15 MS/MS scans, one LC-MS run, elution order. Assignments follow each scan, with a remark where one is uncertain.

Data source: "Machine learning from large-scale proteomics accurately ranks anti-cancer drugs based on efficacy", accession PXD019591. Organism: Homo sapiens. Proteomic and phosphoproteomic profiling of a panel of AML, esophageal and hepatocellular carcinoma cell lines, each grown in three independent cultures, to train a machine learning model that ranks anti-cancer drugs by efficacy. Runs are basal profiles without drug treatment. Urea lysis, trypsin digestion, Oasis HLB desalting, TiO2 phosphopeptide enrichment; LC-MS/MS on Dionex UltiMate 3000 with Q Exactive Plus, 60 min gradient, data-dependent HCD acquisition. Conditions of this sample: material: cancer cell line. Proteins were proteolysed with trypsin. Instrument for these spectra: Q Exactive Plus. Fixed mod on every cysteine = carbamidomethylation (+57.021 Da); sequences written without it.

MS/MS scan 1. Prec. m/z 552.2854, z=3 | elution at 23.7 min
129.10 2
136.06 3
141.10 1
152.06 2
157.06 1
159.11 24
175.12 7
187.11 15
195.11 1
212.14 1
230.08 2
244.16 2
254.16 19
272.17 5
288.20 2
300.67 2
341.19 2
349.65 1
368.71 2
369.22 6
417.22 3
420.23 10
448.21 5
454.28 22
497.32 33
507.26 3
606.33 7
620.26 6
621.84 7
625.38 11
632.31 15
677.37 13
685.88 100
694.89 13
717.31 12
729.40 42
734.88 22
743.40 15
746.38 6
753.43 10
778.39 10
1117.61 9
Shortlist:
1. VSPRPS[+79.9663]PTQQPRPK: 0.90
2. VSPRPSPT[+79.9663]QQPRPK: 0.05
Too few site-determining ions to place the modification firmly.
Mods: phosphorylation on S6 | Molecular formula: C68H116N23O23P | Monoisotopic mass: 1653.8352 Da | Precursor mass error: -0.5 ppm | Intensity explained: 65% | Backbone bonds with an ion: 6 of 13 | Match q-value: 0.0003 | Species: Homo sapiens | Neutral mass: 1653.834 Da
Annotated peaks (top candidate):
ion	m/z
y1-H2O	129.10
a2	159.11
b2	187.11
y2	244.16
int PR	254.16
y6-NH3++	368.71
y4	497.32
b6-H3PO4	606.33
y5	625.38
y12-H3PO4++	685.88
y13-H3PO4++	729.40
y12++	734.88
y6	753.43
y13++	778.39
y10-H3PO4	1117.61

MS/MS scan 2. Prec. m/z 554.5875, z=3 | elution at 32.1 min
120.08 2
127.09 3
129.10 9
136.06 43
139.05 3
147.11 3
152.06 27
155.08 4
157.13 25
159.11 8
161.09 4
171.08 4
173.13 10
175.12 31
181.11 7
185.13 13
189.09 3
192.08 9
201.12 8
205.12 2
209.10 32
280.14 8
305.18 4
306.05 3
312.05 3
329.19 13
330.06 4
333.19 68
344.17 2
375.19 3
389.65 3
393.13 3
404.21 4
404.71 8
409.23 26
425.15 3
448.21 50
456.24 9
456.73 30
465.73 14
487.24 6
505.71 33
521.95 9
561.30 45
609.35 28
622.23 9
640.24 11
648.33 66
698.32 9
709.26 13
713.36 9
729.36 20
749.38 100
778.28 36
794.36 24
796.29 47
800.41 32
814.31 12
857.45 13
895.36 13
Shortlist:
1. SRT[+79.9663]ASGSSVTSLDGTR: 0.45
2. S[+79.9663]RTASGSSVTSLDGTR: 0.40
3. SRTAS[+79.9663]GSSVTSLDGTR: 0.15
Too few site-determining ions to place the modification firmly.
Species: Homo sapiens | Neutral mass: 1660.741 Da
Annotated peaks (top candidate):
ion	m/z
int TS-CO	161.09
int TS-H2O	171.08
int VT-CO	173.13
y1	175.12
int TS	189.09
int VT	201.12
y3	333.19
int SSVT	375.19
b3	425.15
y4	448.21
y5	561.30
b6-H2O	622.23
b6	640.24
y6	648.33
b7-H2O	709.26
y7	749.38
b8-H2O	796.29
b8	814.31
b9-H2O	895.36

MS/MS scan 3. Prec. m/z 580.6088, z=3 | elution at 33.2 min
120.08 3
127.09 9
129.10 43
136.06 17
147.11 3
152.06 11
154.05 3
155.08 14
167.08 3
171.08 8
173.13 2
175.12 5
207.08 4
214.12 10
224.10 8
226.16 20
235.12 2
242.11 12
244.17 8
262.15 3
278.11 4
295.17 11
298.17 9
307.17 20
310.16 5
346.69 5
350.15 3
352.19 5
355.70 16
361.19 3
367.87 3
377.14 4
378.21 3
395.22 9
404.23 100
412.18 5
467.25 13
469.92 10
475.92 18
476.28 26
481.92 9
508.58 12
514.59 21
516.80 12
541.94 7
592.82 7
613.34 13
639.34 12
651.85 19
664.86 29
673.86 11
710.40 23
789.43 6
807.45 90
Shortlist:
1. [-17.0265]-QSPGSTS[+79.9663]PKPPHTLSR: 0.60
2. [-17.0265]-QS[+79.9663]PGSTSPKPPHTLSR: 0.15
3. [-17.0265]-QSPGS[+79.9663]TSPKPPHTLSR: 0.15
4. [-17.0265]-QSPGST[+79.9663]SPKPPHTLSR: 0.10
Too few site-determining ions to place the modification firmly.
Species: Homo sapiens | Neutral mass: 1738.805 Da
Annotated peaks (top candidate):
ion	m/z
int PG-CO	127.09
int PG	155.08
a2	171.08
y1	175.12
int SPG-H2O	224.10
int PK	226.16
int PH	235.12
int SPG	242.11
y2	262.15
b3-H2O	278.11
y5-H2O++	298.17
y5++	307.17
y6-H2O++	346.69
int HTL	352.19
y6++	355.70
y7-H2O++	395.22
y7++	404.23
y4	476.28
y14+++	514.59
y9++	516.80
y5	613.34
y13-H3PO4++	673.86
y6	710.40
y7-H2O	789.43
y7	807.45

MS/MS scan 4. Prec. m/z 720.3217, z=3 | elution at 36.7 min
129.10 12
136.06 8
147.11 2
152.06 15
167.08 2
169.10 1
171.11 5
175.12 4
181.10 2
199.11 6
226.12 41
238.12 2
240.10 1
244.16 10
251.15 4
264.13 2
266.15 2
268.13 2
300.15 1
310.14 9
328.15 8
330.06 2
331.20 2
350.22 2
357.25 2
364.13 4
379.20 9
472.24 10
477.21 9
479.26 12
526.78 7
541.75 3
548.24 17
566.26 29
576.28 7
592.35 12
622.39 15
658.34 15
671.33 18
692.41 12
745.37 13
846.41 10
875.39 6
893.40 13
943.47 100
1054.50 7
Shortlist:
1. EGAAS[+79.9663]PAPETPQPTSPETSPK: 0.70
2. EGAASPAPET[+79.9663]PQPTSPETSPK: 0.15
Too few site-determining ions to place the modification firmly.
Species: Homo sapiens | Neutral mass: 2157.943 Da
Annotated peaks (top candidate):
ion	m/z
y1-H2O	129.10
y1	147.11
int PA	169.10
int TP-CO	171.11
int TP-H2O	181.10
int TP	199.11
int PQ	226.12
b3-H2O	240.10
y2	244.16
int PAP	266.15
int PET-H2O	310.14
int PET	328.15
y3	331.20
y9++	472.24
b7-H3PO4	566.26
y11-NH3++	576.28
y6	658.34
y7	745.37
y8	846.41
b10-H3PO4	893.40
y9	943.47
y10-NH3	1054.50

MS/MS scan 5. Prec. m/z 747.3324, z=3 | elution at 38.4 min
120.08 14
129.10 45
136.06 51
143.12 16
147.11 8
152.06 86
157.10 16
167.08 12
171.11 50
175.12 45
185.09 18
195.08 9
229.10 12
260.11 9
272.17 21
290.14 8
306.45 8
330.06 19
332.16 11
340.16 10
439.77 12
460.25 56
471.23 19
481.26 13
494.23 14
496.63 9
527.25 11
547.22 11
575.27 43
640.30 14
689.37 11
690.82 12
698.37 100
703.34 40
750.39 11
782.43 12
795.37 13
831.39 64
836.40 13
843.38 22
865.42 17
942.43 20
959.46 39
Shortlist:
1. VASPMNKS[+79.9663]PSAMQQQDGLDR: 0.45
2. VASPMNKSPS[+79.9663]AMQQQDGLDR: 0.25
3. VAS[+79.9663]PMNKSPSAMQQQDGLDR: 0.15
Too few site-determining ions to place the modification firmly.
Species: Homo sapiens | Neutral mass: 2238.975 Da
Annotated peaks (top candidate):
ion	m/z
a2	143.12
b2	171.11
y1	175.12
y2	290.14
y4	460.25
y8-H2O++	471.23
y5	575.27
y6	703.34
y7	831.39
y8-NH3	942.43
y8	959.46

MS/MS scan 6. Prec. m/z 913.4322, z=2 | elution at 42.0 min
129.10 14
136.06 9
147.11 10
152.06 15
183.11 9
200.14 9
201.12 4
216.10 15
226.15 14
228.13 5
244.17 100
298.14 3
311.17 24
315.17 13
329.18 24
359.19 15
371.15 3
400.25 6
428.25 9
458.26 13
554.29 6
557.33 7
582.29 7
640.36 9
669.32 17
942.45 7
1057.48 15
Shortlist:
1. LSQVSDSVS[+79.9663]GQTVVDPK: 0.35
2. LSQVSDS[+79.9663]VSGQTVVDPK: 0.25
3. LSQVSDSVSGQT[+79.9663]VVDPK: 0.25
4. LSQVS[+79.9663]DSVSGQTVVDPK: 0.10
Too few site-determining ions to place the modification firmly.
Species: Homo sapiens | Neutral mass: 1824.850 Da
Annotated peaks (top candidate):
ion	m/z
y1-H2O	129.10
y1	147.11
b2-H2O	183.11
int QV-CO	200.14
b2	201.12
int SQ	216.10
y2-H2O	226.15
int QV	228.13
y2	244.17
b3-H2O	311.17
int SQV	315.17
b3	329.18
y3	359.19
a4	400.25
b4	428.25
y4	458.26
y5	557.33
y6-H2O	640.36
b10-H3PO4	942.45

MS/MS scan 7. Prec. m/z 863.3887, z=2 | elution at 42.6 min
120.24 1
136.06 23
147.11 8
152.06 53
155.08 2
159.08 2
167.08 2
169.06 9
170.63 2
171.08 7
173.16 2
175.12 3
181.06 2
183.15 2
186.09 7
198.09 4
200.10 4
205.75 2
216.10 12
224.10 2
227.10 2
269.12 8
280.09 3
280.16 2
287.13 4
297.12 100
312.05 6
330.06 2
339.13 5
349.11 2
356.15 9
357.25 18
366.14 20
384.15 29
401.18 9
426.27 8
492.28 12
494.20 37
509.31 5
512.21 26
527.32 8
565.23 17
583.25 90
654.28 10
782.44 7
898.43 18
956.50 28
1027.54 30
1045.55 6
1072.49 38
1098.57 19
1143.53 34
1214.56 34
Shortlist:
1. [-17.0265]-QGQSQAASSSSVTS[+79.9663]PIK: 0.95
Mods: cyclisation to pyroglutamate on the N-terminus and phosphorylation on S14 | Molecular formula: C67H113N20O31P | Monoisotopic mass: 1724.7618 Da | Precursor mass error: +0.6 ppm | Intensity explained: 72% | Backbone bonds with an ion: 9 of 16 | Species: Homo sapiens | Neutral mass: 1724.763 Da
Annotated peaks:
ion	m/z
y1	147.11
int AS	159.08
b2	169.06
int GQ	186.09
int QS-H2O	198.09
int QA	200.10
int QS	216.10
a3	269.12
b3-NH3	280.09
int SQA	287.13
b3	297.12
a4	356.15
y3	357.25
b4-H2O	366.14
b4	384.15
int GQSQ	401.18
y4-H3PO4	426.27
b5-H2O	494.20
b5	512.21
y5-H3PO4	527.32
b6-H2O	565.23
b6	583.25
b7	654.28
y8	898.43
y11-H3PO4	1045.55
y10	1072.49
y11	1143.53
y12	1214.56

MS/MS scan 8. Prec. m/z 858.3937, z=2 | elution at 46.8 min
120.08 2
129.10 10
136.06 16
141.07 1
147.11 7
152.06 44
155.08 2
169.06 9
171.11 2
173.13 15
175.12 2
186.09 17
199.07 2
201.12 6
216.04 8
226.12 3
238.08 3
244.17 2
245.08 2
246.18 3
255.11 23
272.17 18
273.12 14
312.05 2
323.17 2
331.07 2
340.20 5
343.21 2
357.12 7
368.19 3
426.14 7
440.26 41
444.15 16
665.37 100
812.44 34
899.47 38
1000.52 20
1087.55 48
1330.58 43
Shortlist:
1. GQSIY[+79.9663]STSFPQPAPR: 0.98
Mods: phosphorylation on Y5 | Molecular formula: C73H111N20O26P | Monoisotopic mass: 1714.7716 Da | Precursor mass error: +0.7 ppm | Intensity explained: 83% | Backbone bonds with an ion: 12 of 14 | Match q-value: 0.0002 | Species: Homo sapiens | Neutral mass: 1714.773 Da
Annotated peaks:
ion	m/z
imm F	120.08
b2-NH3	169.06
int SI-CO	173.13
y1	175.12
b2	186.09
int SI	201.12
imm Y(ph)	216.04
int PQ	226.12
b3-H2O	255.11
y2	272.17
b3	273.12
int PQP	323.17
int Y[+79.9663]S	331.07
y3	343.21
int IY[+79.9663]	357.12
b4-H2O	368.19
int SIY[+79.9663]-H2O	426.14
y4	440.26
int SIY[+79.9663]	444.15
y6	665.37
y7	812.44
y8	899.47
y9	1000.52
y10	1087.55
y11	1330.58

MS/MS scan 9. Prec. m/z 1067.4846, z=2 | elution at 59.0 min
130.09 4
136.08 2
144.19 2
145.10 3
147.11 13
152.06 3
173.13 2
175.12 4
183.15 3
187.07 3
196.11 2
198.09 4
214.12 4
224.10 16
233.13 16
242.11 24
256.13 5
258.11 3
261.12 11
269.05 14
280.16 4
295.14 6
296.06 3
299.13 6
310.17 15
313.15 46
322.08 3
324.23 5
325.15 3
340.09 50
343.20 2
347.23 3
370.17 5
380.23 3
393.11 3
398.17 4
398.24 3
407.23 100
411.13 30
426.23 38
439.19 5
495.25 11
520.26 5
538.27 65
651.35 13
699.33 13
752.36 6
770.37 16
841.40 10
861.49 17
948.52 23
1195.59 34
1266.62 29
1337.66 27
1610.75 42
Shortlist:
1. S[+79.9663]TAALSGEAASCSPIIMPYK: 0.55
2. ST[+79.9663]AALSGEAASCSPIIMPYK: 0.45
Too few site-determining ions to place the modification firmly.
Species: Homo sapiens | Neutral mass: 2132.955 Da
Annotated peaks (top candidate):
ion	m/z
y1-NH3	130.09
imm Y	136.08
y1	147.11
int GE	187.07
int PY-CO	233.13
b3-H3PO4	242.11
int GEA	258.11
int PY	261.12
b2	269.05
y2	310.17
b4-H3PO4	313.15
b3-H2O	322.08
int PII	324.23
b3	340.09
b4-H2O	393.11
y3	407.23
b4	411.13
b5-H3PO4	426.23
y4-H2O	520.26
y4	538.27
y5	651.35
b8-H3PO4	699.33
b9-H3PO4	770.37
b10-H3PO4	841.40
y7	861.49
y8	948.52
y10	1195.59
y11	1266.62
y12	1337.66
y15	1610.75

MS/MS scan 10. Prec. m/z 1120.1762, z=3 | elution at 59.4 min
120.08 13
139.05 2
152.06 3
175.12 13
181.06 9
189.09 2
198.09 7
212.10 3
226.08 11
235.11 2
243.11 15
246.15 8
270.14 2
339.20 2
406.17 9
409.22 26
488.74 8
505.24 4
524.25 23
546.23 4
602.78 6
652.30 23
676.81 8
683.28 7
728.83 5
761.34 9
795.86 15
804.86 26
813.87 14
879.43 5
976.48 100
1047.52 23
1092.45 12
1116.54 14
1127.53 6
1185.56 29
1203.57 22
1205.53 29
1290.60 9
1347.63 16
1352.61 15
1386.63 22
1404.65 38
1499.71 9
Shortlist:
1. QNPTVGSHCAGLFSTSVLGGSSS[+79.9663]APNLQDYAR: 0.70
2. QNPTVGSHCAGLFSTSVLGGSS[+79.9663]SAPNLQDYAR: 0.15
3. something else: 0.15
Too few site-determining ions to place the modification firmly.
Species: Homo sapiens | Neutral mass: 3357.507 Da
Annotated peaks (top candidate):
ion	m/z
imm F	120.08
y1	175.12
int ST	189.09
int NP	212.10
b2-NH3	226.08
int FS	235.11
b2	243.11
y2	246.15
y3	409.22
y8++	488.74
y4	524.25
b11-H2O++	546.23
b12-H2O++	602.78
y5	652.30
b13-NH3++	676.81
b14++	728.83
b16-H2O++	813.87
y7	879.43
y8	976.48
y9	1047.52
b11-NH3	1092.45
y10-H3PO4	1116.54
y11-H3PO4	1203.57
b12-NH3	1205.53
y12-H3PO4	1290.60
y13-H3PO4	1347.63
b13-NH3	1352.61
y14-H3PO4	1404.65

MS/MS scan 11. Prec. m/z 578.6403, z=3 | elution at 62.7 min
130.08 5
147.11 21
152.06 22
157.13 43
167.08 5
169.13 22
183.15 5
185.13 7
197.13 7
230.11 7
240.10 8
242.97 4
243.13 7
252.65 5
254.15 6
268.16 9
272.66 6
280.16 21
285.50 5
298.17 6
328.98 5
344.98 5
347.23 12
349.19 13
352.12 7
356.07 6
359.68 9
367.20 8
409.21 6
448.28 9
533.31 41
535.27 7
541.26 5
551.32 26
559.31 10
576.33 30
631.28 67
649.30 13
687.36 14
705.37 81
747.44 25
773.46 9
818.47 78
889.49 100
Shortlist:
1. ALS[+79.9663]PLSPVAIEQTSLK: 0.90
2. ALSPLS[+79.9663]PVAIEQTSLK: 0.05
Too few site-determining ions to place the modification firmly.
Mods: phosphorylation on S3 | Molecular formula: C74H129N18O27P | Monoisotopic mass: 1732.9012 Da | Precursor mass error: -1.2 ppm | Intensity explained: 78% | Backbone bonds with an ion: 10 of 15 | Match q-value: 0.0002 | Species: Homo sapiens | Neutral mass: 1732.899 Da
Annotated peaks (top candidate):
ion	m/z
y1-NH3	130.08
y1	147.11
a2	157.13
int PV-CO	169.13
b2	185.13
int PV	197.13
int QT	230.11
int IE	243.13
b3-H3PO4	254.15
int PVA	268.16
int PLS-H2O	280.16
int PLS	298.17
y3	347.23
b3	352.12
y4	448.28
b6-H3PO4	551.32
y5-NH3	559.31
y5	576.33
b6-H2O	631.28
b6	649.30
y6-H2O	687.36
y6	705.37
b8-H3PO4	747.44
y7	818.47
y8	889.49

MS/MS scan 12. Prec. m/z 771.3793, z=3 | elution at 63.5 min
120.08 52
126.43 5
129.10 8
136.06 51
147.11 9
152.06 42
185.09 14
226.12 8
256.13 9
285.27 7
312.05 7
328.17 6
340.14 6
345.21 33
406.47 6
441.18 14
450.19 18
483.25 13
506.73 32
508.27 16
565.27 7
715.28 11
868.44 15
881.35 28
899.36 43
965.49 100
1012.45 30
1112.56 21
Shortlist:
1. RYS[+79.9663]DLTTLVAFPSSSVYPTK: 0.50
2. RY[+79.9663]SDLTTLVAFPSSSVYPTK: 0.40
3. something else: 0.10
Too few site-determining ions to place the modification firmly.
Species: Homo sapiens | Neutral mass: 2311.116 Da
Annotated peaks (top candidate):
ion	m/z
imm F	120.08
y1-H2O	129.10
y1	147.11
int PS	185.09
y3	345.21
b7-H2O++	450.19
y9++	483.25
b8-H2O++	506.73
y4	508.27
b9++	565.27
b5	715.28
y8	868.44
b7-H2O	899.36
y9	965.49
b8-H2O	1012.45
y10	1112.56

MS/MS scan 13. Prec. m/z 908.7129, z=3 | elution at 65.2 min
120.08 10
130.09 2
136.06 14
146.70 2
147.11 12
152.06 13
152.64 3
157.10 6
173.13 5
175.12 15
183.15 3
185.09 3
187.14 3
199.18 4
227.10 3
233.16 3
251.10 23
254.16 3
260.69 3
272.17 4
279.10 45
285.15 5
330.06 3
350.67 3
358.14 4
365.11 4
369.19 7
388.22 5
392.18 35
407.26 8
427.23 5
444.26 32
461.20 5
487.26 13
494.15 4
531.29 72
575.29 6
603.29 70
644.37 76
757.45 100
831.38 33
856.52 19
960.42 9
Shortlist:
1. DYILDSEGDSDDS[+79.9663]CDTVILSPTAR: 0.40
2. DYILDSEGDS[+79.9663]DDSCDTVILSPTAR: 0.20
3. DYILDSEGDSDDSCDT[+79.9663]VILSPTAR: 0.20
4. DYILDS[+79.9663]EGDSDDSCDTVILSPTAR: 0.10
Too few site-determining ions to place the modification firmly.
Species: Homo sapiens | Neutral mass: 2723.117 Da
Annotated peaks (top candidate):
ion	m/z
int SP-CO	157.10
y1	175.12
int SP	185.09
a2	251.10
b2	279.10
b3	392.18
y4-NH3	427.23
y4	444.26
y5	531.29
y6	644.37
y7	757.45
y8	856.52
y18-H3PO4++	960.42

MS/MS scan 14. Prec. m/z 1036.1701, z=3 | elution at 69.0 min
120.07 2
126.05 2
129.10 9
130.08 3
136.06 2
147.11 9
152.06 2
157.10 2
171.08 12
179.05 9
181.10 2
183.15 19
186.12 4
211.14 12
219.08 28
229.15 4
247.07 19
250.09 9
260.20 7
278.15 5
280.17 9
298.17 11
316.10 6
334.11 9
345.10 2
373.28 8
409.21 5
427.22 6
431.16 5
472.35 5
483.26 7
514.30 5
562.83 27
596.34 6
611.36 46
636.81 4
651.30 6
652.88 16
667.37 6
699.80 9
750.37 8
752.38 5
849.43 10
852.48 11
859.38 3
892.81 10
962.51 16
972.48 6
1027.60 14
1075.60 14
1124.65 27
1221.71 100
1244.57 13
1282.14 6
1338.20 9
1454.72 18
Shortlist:
1. DMSPLSETEMALGKDVT[+79.9663]PPPETEVVLIK: 0.85
2. something else: 0.15
Mods: phosphorylation on T17 | Molecular formula: C132H221N30O49PS2 | Monoisotopic mass: 3105.4903 Da | Precursor mass error: -0.6 ppm | Intensity explained: 68% | Backbone bonds with an ion: 11 of 27 | Species: Homo sapiens | Neutral mass: 3105.488 Da
Annotated peaks:
ion	m/z
y1-H2O	129.10
y1-NH3	130.08
y1	147.11
int PL-CO	183.15
int GK	186.12
int PL	211.14
a2	219.08
b2	247.07
y2	260.20
int SPL-H2O	280.17
int SPL	298.17
b3-H2O	316.10
b3	334.11
y3	373.28
int PLSE	427.22
b4	431.16
y4	472.35
y9++	514.30
y10++	562.83
y11++	611.36
int PPPETE	651.30
y12-H3PO4++	652.88
y16-H3PO4++	852.48
y9	1027.60
y10	1124.65
y11	1221.71
y23++	1282.14

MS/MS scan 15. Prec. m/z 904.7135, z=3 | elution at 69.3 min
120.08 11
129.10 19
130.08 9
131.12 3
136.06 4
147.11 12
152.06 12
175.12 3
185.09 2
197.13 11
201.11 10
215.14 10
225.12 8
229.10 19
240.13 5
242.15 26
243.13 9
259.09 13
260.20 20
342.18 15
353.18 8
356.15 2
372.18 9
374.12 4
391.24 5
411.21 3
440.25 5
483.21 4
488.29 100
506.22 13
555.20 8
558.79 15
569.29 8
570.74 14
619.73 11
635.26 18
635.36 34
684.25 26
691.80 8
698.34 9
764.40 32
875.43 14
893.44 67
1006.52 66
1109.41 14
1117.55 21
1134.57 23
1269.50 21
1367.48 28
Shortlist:
1. KELS[+79.9663]EES[+79.9663]EDEELQLEEFPMLK: 0.99
Mods: phosphorylation on S4 and phosphorylation on S7 | Molecular formula: C110H176N24O49P2S | Monoisotopic mass: 2711.1214 Da | Precursor mass error: -1.0 ppm | Intensity explained: 83% | Backbone bonds with an ion: 9 of 20 | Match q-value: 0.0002 | Species: Homo sapiens | Neutral mass: 2711.119 Da
Annotated peaks:
ion	m/z
imm F	120.08
y1-H2O	129.10
y1-NH3	130.08
y1	147.11
int PM-CO	201.11
int EL-CO	215.14
int EL-H2O	225.12
int PM	229.10
b2-H2O	240.13
int LQ	242.15
int EL	243.13
int EE	259.09
y2	260.20
int PML	342.18
int EEL	372.18
int EDE	374.12
y3	391.24
b4-H3PO4	440.25
y4	488.29
b9-H3PO4++	555.20
y9-H2O++	558.79
b5-H3PO4	569.29
b10-H3PO4++	619.73
y5	635.36
b11-H3PO4++	684.25
b6-H3PO4	698.34
y6	764.40
y7	893.44
y8	1006.52
b9-H3PO4	1109.41
y9-NH3	1117.55
y9	1134.57
b11-H3PO4	1367.48